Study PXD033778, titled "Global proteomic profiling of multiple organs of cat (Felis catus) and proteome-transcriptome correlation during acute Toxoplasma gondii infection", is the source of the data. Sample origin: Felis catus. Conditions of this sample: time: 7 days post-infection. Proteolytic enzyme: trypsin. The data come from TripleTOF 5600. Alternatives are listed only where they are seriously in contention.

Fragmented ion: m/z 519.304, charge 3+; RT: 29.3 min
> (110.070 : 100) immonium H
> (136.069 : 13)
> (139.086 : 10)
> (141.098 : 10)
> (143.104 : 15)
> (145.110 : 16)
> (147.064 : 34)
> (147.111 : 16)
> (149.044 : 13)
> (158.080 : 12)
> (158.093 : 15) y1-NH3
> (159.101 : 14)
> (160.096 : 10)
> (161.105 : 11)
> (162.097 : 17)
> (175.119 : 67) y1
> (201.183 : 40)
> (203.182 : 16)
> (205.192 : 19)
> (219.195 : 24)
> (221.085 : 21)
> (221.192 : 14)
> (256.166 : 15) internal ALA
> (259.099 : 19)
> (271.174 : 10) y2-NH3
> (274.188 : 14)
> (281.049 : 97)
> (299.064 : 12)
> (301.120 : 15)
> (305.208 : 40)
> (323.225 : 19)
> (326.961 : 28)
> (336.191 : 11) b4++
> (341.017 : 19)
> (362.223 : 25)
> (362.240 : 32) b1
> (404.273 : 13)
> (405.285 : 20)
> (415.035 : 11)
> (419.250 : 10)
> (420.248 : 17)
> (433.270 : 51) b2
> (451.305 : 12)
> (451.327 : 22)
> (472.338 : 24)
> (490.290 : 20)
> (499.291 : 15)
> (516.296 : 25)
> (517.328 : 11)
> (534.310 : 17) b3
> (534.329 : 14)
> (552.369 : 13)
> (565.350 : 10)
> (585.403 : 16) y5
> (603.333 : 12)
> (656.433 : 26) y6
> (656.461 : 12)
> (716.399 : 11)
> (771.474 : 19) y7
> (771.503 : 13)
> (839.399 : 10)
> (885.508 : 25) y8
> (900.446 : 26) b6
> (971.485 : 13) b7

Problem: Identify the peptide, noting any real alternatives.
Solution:
1) [+304.2054]-GATHNDALAILR - 90%